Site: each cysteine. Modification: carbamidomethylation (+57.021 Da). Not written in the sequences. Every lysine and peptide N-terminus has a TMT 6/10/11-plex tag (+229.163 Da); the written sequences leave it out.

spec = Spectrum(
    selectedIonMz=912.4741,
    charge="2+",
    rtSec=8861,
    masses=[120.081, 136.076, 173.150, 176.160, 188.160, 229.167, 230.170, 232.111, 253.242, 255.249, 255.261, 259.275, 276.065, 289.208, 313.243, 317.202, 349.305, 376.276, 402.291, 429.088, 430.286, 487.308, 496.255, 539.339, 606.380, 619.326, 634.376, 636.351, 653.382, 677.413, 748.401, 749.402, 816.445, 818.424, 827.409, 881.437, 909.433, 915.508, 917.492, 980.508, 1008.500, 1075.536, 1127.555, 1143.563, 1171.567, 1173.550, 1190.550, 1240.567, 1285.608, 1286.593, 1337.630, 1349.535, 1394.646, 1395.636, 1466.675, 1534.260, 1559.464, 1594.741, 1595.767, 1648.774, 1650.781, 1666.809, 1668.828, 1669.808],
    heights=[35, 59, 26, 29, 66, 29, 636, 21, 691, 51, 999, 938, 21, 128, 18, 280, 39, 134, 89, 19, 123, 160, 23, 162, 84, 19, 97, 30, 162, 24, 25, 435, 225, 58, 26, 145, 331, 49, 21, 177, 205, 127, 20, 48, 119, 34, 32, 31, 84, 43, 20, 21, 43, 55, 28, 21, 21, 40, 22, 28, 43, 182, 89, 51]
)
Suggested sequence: SLGFDCVYNYK - 0.99
Mods: only the fixed ones; Theoretical neutral mass: 1822.9330 Da; Error: +0.4 ppm; Bond coverage: 10 of 10; Taxon: Mytilus galloprovincialis
Annotation: 120.081 immonium F | 136.076 immonium Y | 230.170 cleaved tag | 289.208 a1 | 317.202 b1 | 376.276 y1 | 402.291 a2 | 430.286 b2 | 487.308 b3 | 539.339 y2 | 606.380 a4 | 634.376 b4 | 636.351 y3-NH3 | 653.382 y3 | 749.402 b5 | 816.445 y4 | 881.437 a6 | 909.433 b6 | 915.508 y5 | 980.508 a7 | 1008.500 b7 | 1075.536 y6 | 1143.563 a8 | 1171.567 b8 | 1173.550 y7-NH3 | 1285.608 b9 | 1337.630 y8

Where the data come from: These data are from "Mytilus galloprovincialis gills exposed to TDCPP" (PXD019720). Species sampled: Mytilus galloprovincialis. Sample conditions: run type: fraction series; material: gills; mixed conditions: control, solvent control (acetone) and TDCPP 10 µg/L at 7 and 28 days; extract: high pH reversed-phase peptide fraction; fraction: fraction 6. Enzyme used for proteolysis: trypsin. Acquired on LTQ Orbitrap Elite.